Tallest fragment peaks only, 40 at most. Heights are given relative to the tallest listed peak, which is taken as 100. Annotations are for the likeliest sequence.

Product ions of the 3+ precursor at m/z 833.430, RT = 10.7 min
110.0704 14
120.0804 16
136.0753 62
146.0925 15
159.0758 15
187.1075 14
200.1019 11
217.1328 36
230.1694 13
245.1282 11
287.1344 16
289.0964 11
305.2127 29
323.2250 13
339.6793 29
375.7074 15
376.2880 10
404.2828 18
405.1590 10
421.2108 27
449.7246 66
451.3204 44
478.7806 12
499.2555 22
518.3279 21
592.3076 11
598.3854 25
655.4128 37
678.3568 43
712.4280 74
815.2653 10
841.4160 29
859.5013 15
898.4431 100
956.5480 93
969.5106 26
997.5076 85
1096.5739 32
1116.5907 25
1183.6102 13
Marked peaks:
m/z 120.0804: Imm-F
m/z 136.0753: Imm-Y
m/z 159.0758: int SA
m/z 187.1075: int VS
m/z 200.1019: int AQ
m/z 217.1328: int PF-CO
m/z 245.1282: int PF
m/z 287.1344: int SAQ
m/z 289.0964: int QC[Carbamidomethyl]
m/z 305.2127: intact tag
m/z 376.2880: a1+
m/z 404.2828: b1+
m/z 405.1590: int C[Carbamidomethyl]PF
m/z 451.3204: y1+
m/z 478.7806: y6++
m/z 518.3279: b2+
m/z 598.3854: y2+
m/z 655.4128: y3+
m/z 678.3568: b3+
m/z 712.4280: y4+
m/z 841.4160: b4+
m/z 859.5013: y5+
m/z 898.4431: b5+
m/z 956.5480: y6+
m/z 969.5106: a6+
m/z 997.5076: b6+
m/z 1096.5739: b7+
m/z 1116.5907: y7+
m/z 1183.6102: b8+
Likeliest peptide: [TMTpro]-VNC[Carbamidomethyl]YGVVSAQC[Carbamidomethyl]PFGGFK[TMTpro] (0.99)
Formula: C100[13C]14H174N24[15N]4O30S2; Explained intensity: 80%; Bonds covered: 15 of 16; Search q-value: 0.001; Protein: Aldehyde dehydrogenase 1A1 (ALDH1A1, P00352); Protein positions: 454-470; Measured neutral mass: 2497.268 Da; Termini: one end was not made by the enzyme; Residues the ladder does not order: A9-Q10

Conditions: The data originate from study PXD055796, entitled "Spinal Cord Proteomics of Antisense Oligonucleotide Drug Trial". Sample origin: Homo sapiens. The sample: run type: fraction series; material: spinal cord tissue; extract: high-pH reversed-phase peptide fraction; fraction: 24. Protein digestion was performed with trypsin. Instrument: Orbitrap Astral; fragmentation: HCD.